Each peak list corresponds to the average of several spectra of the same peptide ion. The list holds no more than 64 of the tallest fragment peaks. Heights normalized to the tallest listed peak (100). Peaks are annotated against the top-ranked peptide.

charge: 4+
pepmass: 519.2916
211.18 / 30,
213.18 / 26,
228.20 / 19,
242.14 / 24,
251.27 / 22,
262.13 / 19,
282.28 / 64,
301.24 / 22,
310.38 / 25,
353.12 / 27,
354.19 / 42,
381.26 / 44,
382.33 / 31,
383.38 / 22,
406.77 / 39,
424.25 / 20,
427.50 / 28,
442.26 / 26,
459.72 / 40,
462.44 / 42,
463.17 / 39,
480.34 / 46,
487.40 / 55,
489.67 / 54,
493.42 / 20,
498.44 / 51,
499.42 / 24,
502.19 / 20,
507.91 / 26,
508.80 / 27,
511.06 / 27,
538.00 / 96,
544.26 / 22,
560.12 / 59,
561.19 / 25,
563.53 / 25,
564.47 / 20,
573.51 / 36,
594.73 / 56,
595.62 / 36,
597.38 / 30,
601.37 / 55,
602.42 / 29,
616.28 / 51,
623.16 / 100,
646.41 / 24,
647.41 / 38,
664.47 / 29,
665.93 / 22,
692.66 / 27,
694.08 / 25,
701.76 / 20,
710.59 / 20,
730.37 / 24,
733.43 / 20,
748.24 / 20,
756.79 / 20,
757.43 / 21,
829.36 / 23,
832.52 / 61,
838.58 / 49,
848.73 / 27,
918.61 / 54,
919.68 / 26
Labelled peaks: y2 (262.13), y4 (498.44), y5 (597.38), y6 (710.59), y8 (918.61), y10^2+ (538.00), y11^2+ (594.73), y12^2+ (623.16), b2 (211.18), b3 (282.28), b4 (381.26), b6 (601.37), b18-H2O^2+ (848.73), y8 iso1 (919.68)
Match: PIAVYGAGTGLGVAHLVHVDK
Estimated probability: 0.99
Molecular formula: C95H152N26O26
Matched intensity: 31%
Cleavages seen: 12 of 20
Taxon: Escherichia coli
Stretches of unproven order: P1-I2, Y5-G6, A7-T9, G12-V13, A14-H15, H18-V19, D20-K21

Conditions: The sample comes from Escherichia coli. Fragmentation was done with HCD. Expect fragment mass errors of up to 0.5 m/z.